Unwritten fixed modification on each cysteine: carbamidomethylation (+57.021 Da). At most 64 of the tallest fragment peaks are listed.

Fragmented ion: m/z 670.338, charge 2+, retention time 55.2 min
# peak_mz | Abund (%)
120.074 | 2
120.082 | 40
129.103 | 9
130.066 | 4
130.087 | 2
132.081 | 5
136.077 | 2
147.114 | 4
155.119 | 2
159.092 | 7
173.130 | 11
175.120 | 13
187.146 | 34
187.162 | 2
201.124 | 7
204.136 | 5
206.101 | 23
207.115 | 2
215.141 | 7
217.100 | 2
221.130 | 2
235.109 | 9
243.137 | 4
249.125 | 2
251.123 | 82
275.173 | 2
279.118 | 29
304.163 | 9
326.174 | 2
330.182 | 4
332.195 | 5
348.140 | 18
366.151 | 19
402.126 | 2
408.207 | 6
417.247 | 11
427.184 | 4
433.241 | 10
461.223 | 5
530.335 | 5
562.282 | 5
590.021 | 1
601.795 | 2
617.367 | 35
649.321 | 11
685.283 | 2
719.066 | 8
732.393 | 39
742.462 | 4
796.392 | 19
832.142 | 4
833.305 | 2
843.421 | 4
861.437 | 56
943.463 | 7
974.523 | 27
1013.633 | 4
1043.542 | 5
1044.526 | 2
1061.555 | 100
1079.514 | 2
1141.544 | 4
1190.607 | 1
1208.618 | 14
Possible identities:
1) MFSLEDSIIER 0.99
PTMs: none; Molecular formula: C58H94N14O20S; Calculated monoisotopic mass: 1338.6490 Da; Backbone bonds with an ion: 10 of 10; Order taken from the database: none
Ions assigned:
1061.56 → y9
251.12 → a2
861.44 → y7
120.08 → immonium F
732.39 → y6
617.37 → y5
279.12 → b2
974.52 → y8
366.15 → b3
348.14 → b3-H2O
1208.62 → y10
175.12 → y1
173.13 → int SL-CO
417.25 → y3
235.11 → int FS
304.16 → y2
215.14 → int LE-CO
201.12 → int SL
530.34 → y4
461.22 → b4-H2O
1043.54 → y9-H2O
843.42 → y7-H2O
243.14 → int LE
1044.53 → y9-NH3
207.12 → int FS-CO
217.10 → int FS-H2O
1190.61 → y10-H2O

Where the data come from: Sample: Homo sapiens. Which fragmentation method? HCD.